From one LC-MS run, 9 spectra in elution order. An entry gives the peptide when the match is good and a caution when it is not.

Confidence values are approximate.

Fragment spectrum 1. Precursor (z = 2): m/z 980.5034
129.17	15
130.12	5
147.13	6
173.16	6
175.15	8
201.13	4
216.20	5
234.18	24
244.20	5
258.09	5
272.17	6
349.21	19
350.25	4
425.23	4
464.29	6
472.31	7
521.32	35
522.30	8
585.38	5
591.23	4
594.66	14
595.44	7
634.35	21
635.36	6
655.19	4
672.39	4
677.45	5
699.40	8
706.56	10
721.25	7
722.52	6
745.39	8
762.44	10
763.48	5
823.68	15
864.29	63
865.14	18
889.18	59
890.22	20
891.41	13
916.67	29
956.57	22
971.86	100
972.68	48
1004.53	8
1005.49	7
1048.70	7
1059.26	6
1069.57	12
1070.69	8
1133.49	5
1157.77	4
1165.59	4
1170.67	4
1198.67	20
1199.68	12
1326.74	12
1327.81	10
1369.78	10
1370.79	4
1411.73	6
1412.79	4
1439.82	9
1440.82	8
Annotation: 147.13 -> y1, 234.18 -> y2, 349.21 -> y3, 464.29 -> y4, 521.32 -> y5, 634.35 -> y6, 762.44 -> y7, 891.41 -> y8, 1004.53 -> y9, 1133.49 -> y10, 201.13 -> b2, 472.31 -> b4, 585.38 -> b5, 699.40 -> b6, 956.57 -> b8, 1069.57 -> b9, 1198.67 -> b10, 1326.74 -> b11, 1439.82 -> b12, 864.29 -> b15²⁺, 129.17 -> y1-H2O, 216.20 -> y2-H2O, 173.16 -> a2, 1170.67 -> a10, 1411.73 -> a12, 971.86 -> precursor-H2O²⁺, 350.25 -> y3 M+1, 522.30 -> y5 M+1, 635.36 -> y6 M+1, 763.48 -> y7 M+1, 1070.69 -> b9 M+1, 1199.68 -> b10 M+1, 1327.81 -> b11 M+1, 1440.82 -> b12 M+1
Likeliest peptide: TVDRLNKELEQIGDDSK
Est. probability: 0.99
Next best: n/a
Molecular formula: C81H138N24O32; Backbone bonds with an ion: 14 of 16; Stretches of unproven order: T1-V2, D3-R4

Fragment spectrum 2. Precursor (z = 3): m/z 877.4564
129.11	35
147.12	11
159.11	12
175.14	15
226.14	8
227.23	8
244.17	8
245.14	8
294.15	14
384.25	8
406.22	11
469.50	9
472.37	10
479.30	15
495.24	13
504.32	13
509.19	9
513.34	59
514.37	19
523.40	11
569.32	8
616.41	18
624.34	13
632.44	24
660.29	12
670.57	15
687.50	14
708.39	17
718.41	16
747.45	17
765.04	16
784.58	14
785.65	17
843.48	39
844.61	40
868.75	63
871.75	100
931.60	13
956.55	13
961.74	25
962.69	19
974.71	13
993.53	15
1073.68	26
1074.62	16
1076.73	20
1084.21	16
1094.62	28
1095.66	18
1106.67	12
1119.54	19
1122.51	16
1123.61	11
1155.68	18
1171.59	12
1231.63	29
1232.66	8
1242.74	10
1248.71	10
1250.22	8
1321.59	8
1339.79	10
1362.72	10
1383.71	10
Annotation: 147.12 -> y1, 479.30 -> y5, 616.41 -> y6, 687.50 -> y7, 1119.54 -> y11, 624.34 -> y12²⁺, 1362.72 -> y13, 660.29 -> y19³⁺, 1073.68 -> y21²⁺, 1383.71 -> b13, 1076.73 -> b20²⁺, 718.41 -> b20³⁺, 129.11 -> y1-H2O, 747.45 -> b14-H2O²⁺ or b21³⁺, 1155.68 -> b11 or b22²⁺, 1242.74 -> b24²⁺ or y24-H2O²⁺, 871.75 -> precursor-H2O³⁺
Likeliest peptide: QSRLPASNTSLLDKDGIFAHSASSK
Est. probability: 0.90
Next best: n/a
Molecular formula: C112H184N34O39; Backbone bonds with an ion: 9 of 24; Stretches of unproven order: Q1-L4, P5-A6, S7-L12, D15-F18, S21-S24

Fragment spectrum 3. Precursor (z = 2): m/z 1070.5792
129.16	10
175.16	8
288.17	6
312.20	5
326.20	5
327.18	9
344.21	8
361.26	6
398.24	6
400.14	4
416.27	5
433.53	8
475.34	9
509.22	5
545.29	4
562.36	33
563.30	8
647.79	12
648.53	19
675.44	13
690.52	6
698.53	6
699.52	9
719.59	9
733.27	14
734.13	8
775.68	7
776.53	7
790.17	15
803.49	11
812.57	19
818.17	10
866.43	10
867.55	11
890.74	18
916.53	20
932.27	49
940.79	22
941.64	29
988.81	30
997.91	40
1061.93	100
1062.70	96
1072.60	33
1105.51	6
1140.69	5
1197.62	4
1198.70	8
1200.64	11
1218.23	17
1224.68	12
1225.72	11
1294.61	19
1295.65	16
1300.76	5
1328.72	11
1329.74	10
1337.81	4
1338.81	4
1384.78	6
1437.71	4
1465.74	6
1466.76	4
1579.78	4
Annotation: 361.26 -> y3, 475.34 -> y4, 562.36 -> y5, 675.44 -> y6, 812.57 -> y7, 1224.68 -> y11, 1337.81 -> y12, 690.52 -> b5, 803.49 -> b6, 916.53 -> b7, 1072.60 -> b9, 1200.64 -> b10, 1328.72 -> b11, 1465.74 -> b12, 890.74 -> b15²⁺, 997.91 -> b17²⁺, 129.16 -> y1-H2O, 344.21 -> y3-NH3, 416.27 -> b3-NH3, 1300.76 -> a11, 1437.71 -> a12, 790.17 -> y14²⁺ or b13²⁺, 932.27 -> y16²⁺ or b16-H2O²⁺, 1061.93 -> precursor-H2O²⁺, 563.30 -> y5 M+1, 1225.72 -> y11 M+1, 1329.74 -> b11 M+1, 1466.76 -> b12 M+1
Likeliest peptide: FEREQLLGVQQHLSNTLK
Est. probability: 0.99
Next best: n/a
Molecular formula: C94H154N28O29; Backbone bonds with an ion: 11 of 17; Stretches of unproven order: F1-Q5, G8-V9, T16-L17

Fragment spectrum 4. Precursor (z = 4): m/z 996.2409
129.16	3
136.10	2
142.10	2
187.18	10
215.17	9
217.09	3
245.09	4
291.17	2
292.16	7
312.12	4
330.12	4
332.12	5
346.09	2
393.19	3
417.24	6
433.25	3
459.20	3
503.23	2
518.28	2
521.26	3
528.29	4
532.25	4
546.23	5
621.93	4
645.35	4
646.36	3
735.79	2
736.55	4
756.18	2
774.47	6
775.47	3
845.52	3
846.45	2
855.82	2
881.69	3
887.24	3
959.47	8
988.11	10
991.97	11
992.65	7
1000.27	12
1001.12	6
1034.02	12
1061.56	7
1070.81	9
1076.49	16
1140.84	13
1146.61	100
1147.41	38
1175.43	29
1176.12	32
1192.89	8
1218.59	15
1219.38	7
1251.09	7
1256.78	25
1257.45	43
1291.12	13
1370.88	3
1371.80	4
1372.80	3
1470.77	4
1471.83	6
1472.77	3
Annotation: 417.24 -> y3, 532.25 -> y4, 645.35 -> y5, 774.47 -> y6, 845.52 -> y7, 959.47 -> y8, 621.93 -> y11²⁺, 1000.27 -> y18²⁺, 1192.89 -> y22²⁺, 1076.49 -> y29³⁺, 1146.61 -> y31³⁺, 1218.59 -> y33³⁺, 215.17 -> b2, 330.12 -> b3, 459.20 -> b4, 546.23 -> b5, 1470.77 -> b13, 992.65 -> b18²⁺, 1370.88 -> b25²⁺, 312.12 -> b3-H2O, 528.29 -> b5-H2O, 187.18 -> a2, 518.28 -> a5, 1175.43 -> y32³⁺ or b21-NH3²⁺, 1256.78 -> y23²⁺ or y34³⁺, 991.97 -> precursor-H2O⁴⁺, 775.47 -> y6 M+1, 846.45 -> y7 M+1
Likeliest peptide: LTDESPIQENLTEKGNTLPERTSGEPSVNAEIDQNR
Est. probability: 0.90
Next best: n/a
Molecular formula: C164H269N49O66; Backbone bonds with an ion: 15 of 35; Stretches of unproven order: L1-T2, P6-I7, Q8-E13, G15-L18, P19-E25, P26-V28, Q34-R36

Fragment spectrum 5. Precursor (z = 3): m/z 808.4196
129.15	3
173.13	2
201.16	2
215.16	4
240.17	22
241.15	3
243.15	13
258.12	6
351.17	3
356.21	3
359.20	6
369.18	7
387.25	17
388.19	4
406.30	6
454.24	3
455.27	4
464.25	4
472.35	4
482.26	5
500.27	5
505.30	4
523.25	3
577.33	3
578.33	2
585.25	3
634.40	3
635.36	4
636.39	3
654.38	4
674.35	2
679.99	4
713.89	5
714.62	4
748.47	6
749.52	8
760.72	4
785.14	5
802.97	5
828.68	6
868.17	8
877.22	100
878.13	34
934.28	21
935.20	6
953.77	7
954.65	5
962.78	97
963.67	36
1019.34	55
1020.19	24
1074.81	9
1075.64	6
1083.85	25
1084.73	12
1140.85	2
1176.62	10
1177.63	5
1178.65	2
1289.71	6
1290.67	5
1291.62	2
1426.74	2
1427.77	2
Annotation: 406.30 -> y4, 505.30 -> y5, 634.40 -> y6, 1176.62 -> y11, 1289.71 -> y12, 1426.74 -> y13, 713.89 -> y13²⁺, 749.52 -> y14²⁺, 785.14 -> y15²⁺, 828.68 -> y16²⁺, 877.22 -> y17²⁺, 934.28 -> y18²⁺, 962.78 -> y19²⁺, 1019.34 -> y20²⁺, 1083.85 -> y21²⁺, 258.12 -> b3, 387.25 -> b4, 500.27 -> b5, 129.15 -> y1-H2O, 201.16 -> y2-NH3, 1074.81 -> y21-H2O²⁺, 240.17 -> b3-H2O, 369.18 -> b4-H2O, 482.26 -> b5-H2O, 654.38 -> b7-NH3, 1177.63 -> y11 M+1, 1290.67 -> y12 M+1, 1427.77 -> y13 M+1
Likeliest peptide: GSLELGNPSAAHLGDELKEVSTAK
Est. probability: 0.99
Next best: n/a
Molecular formula: C103H171N29O38; Backbone bonds with an ion: 14 of 23; Stretches of unproven order: G1-L3, G14-K18, S21-K24

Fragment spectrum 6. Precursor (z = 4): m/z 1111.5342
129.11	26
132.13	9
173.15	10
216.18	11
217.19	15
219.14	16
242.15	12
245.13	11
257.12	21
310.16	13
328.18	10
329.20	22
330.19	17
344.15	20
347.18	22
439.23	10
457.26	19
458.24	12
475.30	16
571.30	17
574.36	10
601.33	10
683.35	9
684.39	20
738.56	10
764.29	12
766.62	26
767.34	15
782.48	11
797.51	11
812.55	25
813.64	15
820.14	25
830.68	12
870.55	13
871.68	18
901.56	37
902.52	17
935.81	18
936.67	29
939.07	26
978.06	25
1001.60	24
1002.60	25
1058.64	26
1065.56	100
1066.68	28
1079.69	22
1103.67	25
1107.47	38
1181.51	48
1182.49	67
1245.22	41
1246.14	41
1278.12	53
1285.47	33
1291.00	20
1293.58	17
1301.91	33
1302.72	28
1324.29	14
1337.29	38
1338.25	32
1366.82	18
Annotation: 132.13 -> y1, 219.14 -> y2, 347.18 -> y3, 475.30 -> y5, 574.36 -> y6, 901.56 -> y9, 245.13 -> b2, 1002.60 -> b8, 820.14 -> b14²⁺, 871.68 -> b15²⁺, 1001.60 -> b17²⁺, 1065.56 -> b18²⁺, 1245.22 -> b21²⁺, 830.68 -> b21³⁺, 1301.91 -> b22²⁺, 1337.29 -> b23²⁺, 1181.51 -> b31³⁺, 329.20 -> y3-H2O, 457.26 -> y5-H2O, 1278.12 -> y24-H2O²⁺, 217.19 -> a2, 978.06 -> y19²⁺ or b26³⁺, 902.52 -> y9 M+1
Likeliest peptide: MIEEEQKNHLSGEICEMQTEELAGNSQILKEPETVGAQSI
Est. probability: 0.90
Next best: n/a
Molecular formula: C185H304N50O70S3; Backbone bonds with an ion: 15 of 39; Stretches of unproven order: M1-I2, E3-N8, H9-I14, E16-M17, T19-E21, G24-E31, P32-T34, G36-A37

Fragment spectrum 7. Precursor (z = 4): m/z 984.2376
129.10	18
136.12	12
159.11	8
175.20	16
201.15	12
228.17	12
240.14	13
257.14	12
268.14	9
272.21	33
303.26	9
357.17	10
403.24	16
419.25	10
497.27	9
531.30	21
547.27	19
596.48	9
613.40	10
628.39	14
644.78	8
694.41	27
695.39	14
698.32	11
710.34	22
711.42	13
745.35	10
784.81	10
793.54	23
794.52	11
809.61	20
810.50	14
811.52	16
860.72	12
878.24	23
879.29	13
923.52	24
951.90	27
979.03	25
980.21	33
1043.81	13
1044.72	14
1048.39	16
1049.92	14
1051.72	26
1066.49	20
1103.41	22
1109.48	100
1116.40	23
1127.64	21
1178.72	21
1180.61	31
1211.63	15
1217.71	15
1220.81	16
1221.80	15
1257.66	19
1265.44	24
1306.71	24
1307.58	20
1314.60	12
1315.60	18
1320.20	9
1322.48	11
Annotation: 175.20 -> y1, 272.21 -> y2, 419.25 -> y3, 547.27 -> y5, 710.34 -> y6, 1066.49 -> y9, 357.17 -> b3, 811.52 -> b7, 878.24 -> b16²⁺, 979.03 -> b18²⁺, 1043.81 -> b19²⁺, 1306.71 -> b24²⁺, 694.41 -> b6-H2O, 793.54 -> b7-H2O, 136.12 -> immonium Y, 711.42 -> y6 M+1
Likeliest peptide: LKDINKVAEDLESEGLMAEEVQAVQQQEVYGAM(+15.99)PR
Est. probability: 0.85
Next best: LKDINKVAEDLESEGLM(+15.99)AEEVQAVQQQEVYGAMPR, probability 0.10
Molecular formula: C167H273N45O60S2; Backbone bonds with an ion: 12 of 34; Stretches of unproven order: L1-D3, I4-V7, A8-L16, M17-A18, E20-V24, Q27-V29, G31-A32

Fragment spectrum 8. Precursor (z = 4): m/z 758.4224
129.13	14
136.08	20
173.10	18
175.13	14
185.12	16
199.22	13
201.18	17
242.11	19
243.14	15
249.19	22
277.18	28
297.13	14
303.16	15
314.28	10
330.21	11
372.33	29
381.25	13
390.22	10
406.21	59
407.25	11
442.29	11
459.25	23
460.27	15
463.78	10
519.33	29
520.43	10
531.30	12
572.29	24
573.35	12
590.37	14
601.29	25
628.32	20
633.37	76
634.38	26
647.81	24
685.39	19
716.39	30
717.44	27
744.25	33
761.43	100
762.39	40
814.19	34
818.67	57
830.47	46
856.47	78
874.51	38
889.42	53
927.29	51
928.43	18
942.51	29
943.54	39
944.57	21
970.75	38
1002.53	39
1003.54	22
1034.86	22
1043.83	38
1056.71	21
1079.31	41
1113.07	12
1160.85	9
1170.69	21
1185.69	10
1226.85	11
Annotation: 175.13 -> y1, 303.16 -> y3, 406.21 -> y4, 519.33 -> y5, 633.37 -> y6, 761.43 -> y7, 381.25 -> y7²⁺, 874.51 -> y8, 1002.53 -> y10, 277.18 -> b2, 390.22 -> b3, 590.37 -> b5, 1043.83 -> b20²⁺, 1079.31 -> b21²⁺, 856.47 -> y8-H2O, 459.25 -> b4-H2O, 927.29 -> b17-H2O²⁺, 970.75 -> b18-H2O²⁺, 1034.86 -> b20-H2O²⁺, 249.19 -> a2, 136.08 -> immonium Y, 407.25 -> y4 M+1, 520.43 -> y5 M+1, 634.38 -> y6 M+1, 762.39 -> y7 M+1, 1003.54 -> y10 M+1
Likeliest peptide: IYISLLKESKTPAILEASAGAIQNLCAGR
Est. probability: 0.99
Next best: n/a
Molecular formula: C134H228N36O41S; Backbone bonds with an ion: 12 of 28; Stretches of unproven order: I1-Y2, S4-L5, L6-A19, A27-G28

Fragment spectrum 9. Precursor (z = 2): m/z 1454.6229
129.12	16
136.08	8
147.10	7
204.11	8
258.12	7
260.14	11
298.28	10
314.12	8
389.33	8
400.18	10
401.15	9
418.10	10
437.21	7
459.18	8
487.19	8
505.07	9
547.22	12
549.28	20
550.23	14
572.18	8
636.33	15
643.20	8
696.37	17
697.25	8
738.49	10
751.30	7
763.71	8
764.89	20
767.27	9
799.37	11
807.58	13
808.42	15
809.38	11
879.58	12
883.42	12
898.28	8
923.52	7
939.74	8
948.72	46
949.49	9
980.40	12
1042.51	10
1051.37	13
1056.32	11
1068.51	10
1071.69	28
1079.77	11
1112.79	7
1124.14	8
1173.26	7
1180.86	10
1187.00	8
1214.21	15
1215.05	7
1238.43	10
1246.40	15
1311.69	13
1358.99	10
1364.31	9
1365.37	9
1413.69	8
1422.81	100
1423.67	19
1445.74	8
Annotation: 147.10 -> y1, 260.14 -> y2, 389.33 -> y3, 549.28 -> y5, 696.37 -> y6, 809.38 -> y7, 1311.69 -> y11, 948.72 -> y16²⁺, 1079.77 -> y18²⁺, 418.10 -> b3, 505.07 -> b4, 636.33 -> b5, 751.30 -> b6, 898.28 -> b7, 799.37 -> b13²⁺, 129.12 -> y1-H2O, 1068.51 -> y9-H2O, 400.18 -> b3-H2O, 487.19 -> b4-H2O, 1445.74 -> precursor-H2O²⁺, 136.08 -> immonium Y, 697.25 -> y6 M+1
Likeliest peptide: (+42.01)-MEDSMDM(+15.99)DMSPLRPQNYLFGCELK
Est. probability: 0.60
Next best: (+42.01)-MEDSM(+15.99)DMDMSPLRPQNYLFGCELK, probability 0.25; (+42.01)-MEDSMDMDM(+15.99)SPLRPQNYLFGCELK, probability 0.10

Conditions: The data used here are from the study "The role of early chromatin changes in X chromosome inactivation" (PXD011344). Origin (species): Mus musculus. Nuclear extracts, anti-FLAG M2 magnetic bead IP, on-bead trypsin/LysC digestion, C18 StageTip desalting; nano-LC on 50 cm C18 column, 100 min gradient, Orbitrap Fusion with HCD fragmentation and ion trap MS2; label-free quantification. Experimental condition: strain: TX1072 female embryonic stem cell line or derived clone; material: embryonic stem cell nuclear extract; extract: anti-FLAG immunoprecipitation, on-bead digest. Digest: trypsin. The instrument in this experiment was Orbitrap Fusion; ions were fragmented by HCD. Fragment masses are of low resolution, good to about 0.5 m/z.